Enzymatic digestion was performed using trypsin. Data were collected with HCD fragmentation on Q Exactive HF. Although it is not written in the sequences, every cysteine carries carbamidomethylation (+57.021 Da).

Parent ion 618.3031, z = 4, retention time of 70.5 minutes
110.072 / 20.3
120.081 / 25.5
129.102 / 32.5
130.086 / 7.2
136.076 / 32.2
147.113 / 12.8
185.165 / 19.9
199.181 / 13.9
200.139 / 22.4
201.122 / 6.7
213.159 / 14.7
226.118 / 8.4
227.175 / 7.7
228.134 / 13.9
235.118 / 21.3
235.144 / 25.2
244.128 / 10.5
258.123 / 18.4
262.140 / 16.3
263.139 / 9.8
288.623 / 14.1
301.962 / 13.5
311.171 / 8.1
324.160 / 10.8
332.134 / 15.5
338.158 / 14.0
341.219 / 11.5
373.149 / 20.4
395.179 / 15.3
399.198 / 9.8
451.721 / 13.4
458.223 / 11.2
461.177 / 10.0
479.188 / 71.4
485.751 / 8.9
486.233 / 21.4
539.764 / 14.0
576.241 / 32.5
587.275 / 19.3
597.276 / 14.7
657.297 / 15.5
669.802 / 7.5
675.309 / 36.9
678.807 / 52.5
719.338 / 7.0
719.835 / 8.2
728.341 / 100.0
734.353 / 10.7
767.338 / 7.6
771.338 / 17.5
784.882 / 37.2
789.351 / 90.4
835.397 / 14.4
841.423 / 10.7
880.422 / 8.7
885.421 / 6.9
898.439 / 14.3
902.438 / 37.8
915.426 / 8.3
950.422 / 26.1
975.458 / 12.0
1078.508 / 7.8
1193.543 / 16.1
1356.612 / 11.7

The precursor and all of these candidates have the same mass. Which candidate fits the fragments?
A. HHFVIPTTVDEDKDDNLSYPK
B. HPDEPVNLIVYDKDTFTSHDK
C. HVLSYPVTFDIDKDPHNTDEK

Select B (HPDEPVNLIVYDKDTFTSHDK). Tally of matched b and y ions: 3 for A, 28 for B and 1 for C.

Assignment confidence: 0.99
Fragment annotation: 110.072 = H immonium, 120.081 = F immonium, 129.102 = y1-H2O, 130.086 = y1-NH3, 136.076 = Y immonium, 147.113 = y1, 185.165 = internal-IV-CO, 199.181 = internal-LI-CO, 200.139 = internal-NL-CO, 213.159 = internal-IV, 227.175 = internal-LI, 228.134 = internal-NL, 235.118 = b2, 235.144 = internal-VY-CO, 244.128 = y2-H2O, 262.140 = y2, 263.139 = internal-VY, 288.623 = b5(2+), 311.171 = internal-PVN, 332.134 = b3-H2O, 338.158 = b6(2+), 341.219 = internal-NLI, 395.179 = b7(2+), 399.198 = y3, 451.721 = b8(2+), 461.177 = b4-H2O, 479.188 = b4, 486.233 = y4, 539.764 = y9(2+), 576.241 = b5, 587.275 = y5, 597.276 = y10(2+), 657.297 = b6-H2O, 669.802 = y11-H2O(2+), 675.309 = b6, 678.807 = y11(2+), 719.338 = y12-H2O(2+), 719.835 = y12-NH3(2+), 728.341 = y12(2+), 734.353 = y6, 771.338 = b7-H2O, 784.882 = y13(2+), 789.351 = b7, 835.397 = y7, 841.423 = y14(2+), 898.439 = y15(2+), 902.438 = b8, 950.422 = y8, 1078.508 = y9, 1193.543 = y10, 1356.612 = y11